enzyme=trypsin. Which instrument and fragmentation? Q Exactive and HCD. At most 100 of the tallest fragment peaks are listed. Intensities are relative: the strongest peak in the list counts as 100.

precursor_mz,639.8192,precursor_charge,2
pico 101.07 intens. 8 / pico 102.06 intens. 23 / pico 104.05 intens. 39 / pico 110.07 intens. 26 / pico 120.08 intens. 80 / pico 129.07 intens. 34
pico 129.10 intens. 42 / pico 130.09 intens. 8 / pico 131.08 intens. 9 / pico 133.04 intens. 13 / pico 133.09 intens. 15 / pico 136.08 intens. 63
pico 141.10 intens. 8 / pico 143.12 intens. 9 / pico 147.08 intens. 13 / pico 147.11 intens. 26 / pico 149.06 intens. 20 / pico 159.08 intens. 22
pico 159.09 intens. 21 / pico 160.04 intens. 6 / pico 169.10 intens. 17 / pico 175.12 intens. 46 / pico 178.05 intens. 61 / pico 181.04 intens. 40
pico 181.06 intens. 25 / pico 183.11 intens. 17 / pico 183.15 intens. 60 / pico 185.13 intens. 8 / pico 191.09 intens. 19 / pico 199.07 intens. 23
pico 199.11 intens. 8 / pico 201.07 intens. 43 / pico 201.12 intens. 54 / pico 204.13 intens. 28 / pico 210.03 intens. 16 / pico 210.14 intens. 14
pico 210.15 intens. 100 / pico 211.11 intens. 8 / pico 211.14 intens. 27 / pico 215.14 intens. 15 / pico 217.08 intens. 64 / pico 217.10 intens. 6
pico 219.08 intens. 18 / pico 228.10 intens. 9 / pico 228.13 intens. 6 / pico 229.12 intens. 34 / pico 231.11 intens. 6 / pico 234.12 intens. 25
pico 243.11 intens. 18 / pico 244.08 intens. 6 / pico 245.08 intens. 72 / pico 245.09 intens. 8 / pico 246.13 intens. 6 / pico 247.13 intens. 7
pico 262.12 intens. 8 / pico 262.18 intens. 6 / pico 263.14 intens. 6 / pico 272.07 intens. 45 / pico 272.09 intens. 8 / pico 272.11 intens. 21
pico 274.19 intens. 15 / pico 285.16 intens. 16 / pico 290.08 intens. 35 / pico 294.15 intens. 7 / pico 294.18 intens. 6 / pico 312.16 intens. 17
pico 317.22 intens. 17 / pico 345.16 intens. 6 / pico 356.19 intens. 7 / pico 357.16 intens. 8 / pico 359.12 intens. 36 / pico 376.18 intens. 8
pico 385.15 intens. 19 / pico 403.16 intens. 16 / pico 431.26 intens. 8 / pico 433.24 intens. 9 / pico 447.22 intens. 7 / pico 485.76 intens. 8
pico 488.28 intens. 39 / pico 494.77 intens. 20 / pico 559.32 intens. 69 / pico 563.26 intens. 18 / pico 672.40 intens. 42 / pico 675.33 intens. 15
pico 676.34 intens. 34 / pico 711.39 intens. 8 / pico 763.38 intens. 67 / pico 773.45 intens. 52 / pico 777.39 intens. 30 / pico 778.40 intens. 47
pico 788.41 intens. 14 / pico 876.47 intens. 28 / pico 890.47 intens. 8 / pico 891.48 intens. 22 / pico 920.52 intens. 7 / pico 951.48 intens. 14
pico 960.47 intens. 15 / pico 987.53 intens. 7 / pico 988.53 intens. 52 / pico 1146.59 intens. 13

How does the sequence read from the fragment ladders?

The uncharged mass of the precursor at m/z 639.8192 (2+) is 1277.624 Da.

From a start of water plus a proton (19.018), the y ions read from the C-terminal end:
y1 147.11: +128.09 = K
y2 204.13: +57.02 = G
y3 317.22: +113.09 = L/I
y4 431.26: +114.04 = N
y5 488.28: +57.02 = G
y6 559.32: +71.04 = A
y7 672.40: +113.08 = L/I
y8 773.45: +101.05 = T
y9 920.52: +147.07 = F
From: last y ion; to: whole peptide (MH+); difference: 358.11 = an unread stretch

b ladder, starting at 1.007 for a proton, read from the N-terminus:
b2 245.08: +244.07 = a gap that may be D + E, or M(+15.99) + P (this step gives no order)
b3 359.12: +114.04 = N

What the steps support is <244.07>NFTLAGNLGK; they leave the rest open. L = Leu or Ile.

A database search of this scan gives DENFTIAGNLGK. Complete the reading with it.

- DE: calculated 244.070, observed 244.07
The peptide's calculated mass is 1277.625 Da.

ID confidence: high
Ion assignments: y1 147.11; y2 204.13; y3 317.22; y4 431.26; y5 488.28; y6 559.32; y7 672.40; y8 773.45; y9 920.52; b2 245.08; b3 359.12; y1-H2O 129.10; y1-NH3 130.09; y11-NH3 1146.59; a2 217.08; int(AGN) 243.11; int(GNL) 285.16; int(IAGN) 356.19; int(FTIA) 433.24; immonium E 102.06; immonium F 120.08
Looks chimeric with: MSAPLTLC[+57.0215]EVR (2+, m/z 638.82): y1 175.12; b2 219.08; y2 274.19; y4 563.26; y5 676.34; y6 777.39; y7 890.47; y8 987.53